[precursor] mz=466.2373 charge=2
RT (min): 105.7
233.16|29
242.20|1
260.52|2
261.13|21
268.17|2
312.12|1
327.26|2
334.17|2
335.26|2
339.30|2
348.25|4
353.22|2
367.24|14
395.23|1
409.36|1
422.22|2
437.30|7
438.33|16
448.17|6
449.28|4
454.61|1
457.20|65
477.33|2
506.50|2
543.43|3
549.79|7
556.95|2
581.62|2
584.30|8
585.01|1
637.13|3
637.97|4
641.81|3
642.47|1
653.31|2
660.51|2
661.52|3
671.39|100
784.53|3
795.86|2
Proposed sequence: FLSFFDR (0.99)
Formula: C46H62N10O11; Mass error: +0.1 ppm; Matched intensity: 71%; Bond coverage: 4 of 6; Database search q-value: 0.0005; Source protein: Uncharacterized HTH-type transcriptional regulator YhjH (yhjH, Q796S4); Position in protein: 133-139
Peak identities: a2 (233.16) | b2 (261.13) | y5-H2O²⁺ (327.26) | b3 (348.25) | y3 (437.30) | p-H2O²⁺ (457.20) | y4 (584.30) | y5-H2O (653.31) | y5 (671.39) | y6 (784.53)

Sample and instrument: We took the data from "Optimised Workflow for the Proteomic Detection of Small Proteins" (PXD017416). Species: Bacillus subtilis subsp. subtilis str. 168. The protein sample was treated with trypsin for digestion. Peptide fragmentation: CID. MS2 resolution: low (0.5 m/z tolerance).